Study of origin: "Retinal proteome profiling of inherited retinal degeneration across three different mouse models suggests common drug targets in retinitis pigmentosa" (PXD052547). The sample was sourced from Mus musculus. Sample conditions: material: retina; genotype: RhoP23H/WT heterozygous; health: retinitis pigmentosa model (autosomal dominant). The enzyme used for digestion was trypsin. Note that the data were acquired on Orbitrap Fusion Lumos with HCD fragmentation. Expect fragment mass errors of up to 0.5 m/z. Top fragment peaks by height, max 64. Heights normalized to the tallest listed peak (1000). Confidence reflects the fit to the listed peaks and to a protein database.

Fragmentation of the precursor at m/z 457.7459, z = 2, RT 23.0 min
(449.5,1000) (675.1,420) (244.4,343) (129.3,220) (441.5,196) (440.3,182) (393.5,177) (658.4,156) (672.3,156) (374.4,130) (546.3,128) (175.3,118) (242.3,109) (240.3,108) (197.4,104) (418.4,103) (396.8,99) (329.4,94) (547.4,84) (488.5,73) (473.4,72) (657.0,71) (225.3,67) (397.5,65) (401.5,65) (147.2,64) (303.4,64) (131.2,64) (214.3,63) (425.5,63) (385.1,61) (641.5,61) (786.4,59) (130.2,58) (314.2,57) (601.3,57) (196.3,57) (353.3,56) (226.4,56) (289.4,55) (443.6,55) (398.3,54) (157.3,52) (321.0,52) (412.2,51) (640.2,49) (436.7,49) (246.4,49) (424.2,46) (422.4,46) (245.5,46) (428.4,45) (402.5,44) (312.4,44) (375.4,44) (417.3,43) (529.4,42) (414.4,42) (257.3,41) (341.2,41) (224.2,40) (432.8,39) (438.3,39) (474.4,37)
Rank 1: QQGQVAGAR
Chance of being right: 99%
Molecular formula: C36H63N15O13
Cleavages seen: 7 of 8
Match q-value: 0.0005
Organism: Mus musculus
Neutral mass: 913.477 Da
Fragment matches:
(449.5,1000) [unknown] (675.1,420) [unknown] (244.4,343) [unknown] (129.3,220) [unknown] (441.5,196) [unknown] (440.3,182) [unknown] (393.5,177) [unknown] (658.4,156) [y7] (672.3,156) [unknown] (374.4,130) [y4] (546.3,128) [unknown] (175.3,118) [y1] (242.3,109) [unknown] (240.3,108) [b2-NH3] (197.4,104) [unknown] (418.4,103) [unknown] (396.8,99) [unknown] (329.4,94) [unknown] (547.4,84) [unknown] (488.5,73) [unknown] (473.4,72) [y5] (657.0,71) [unknown] (225.3,67) [unknown] (397.5,65) [unknown] (401.5,65) [unknown] (147.2,64) [unknown] (303.4,64) [y3] (131.2,64) [unknown] (214.3,63) [unknown] (425.5,63) [unknown] (385.1,61) [unknown] (641.5,61) [unknown] (786.4,59) [unknown] (130.2,58) [unknown] (314.2,57) [b3] (601.3,57) [unknown] (196.3,57) [unknown] (353.3,56) [unknown] (226.4,56) [unknown] (289.4,55) [unknown] (443.6,55) [unknown] (398.3,54) [unknown] (157.3,52) [y1-H2O] (321.0,52) [unknown] (412.2,51) [unknown] (640.2,49) [unknown] (436.7,49) [unknown] (246.4,49) [y2] (424.2,46) [unknown] (422.4,46) [unknown] (245.5,46) [unknown] (428.4,45) [unknown] (402.5,44) [unknown] (312.4,44) [unknown] (375.4,44) [y4 isotope] (417.3,43) [unknown] (529.4,42) [unknown] (414.4,42) [unknown] (257.3,41) [b2] (341.2,41) [unknown] (224.2,40) [unknown] (432.8,39) [unknown] (438.3,39) [unknown] (474.4,37) [unknown]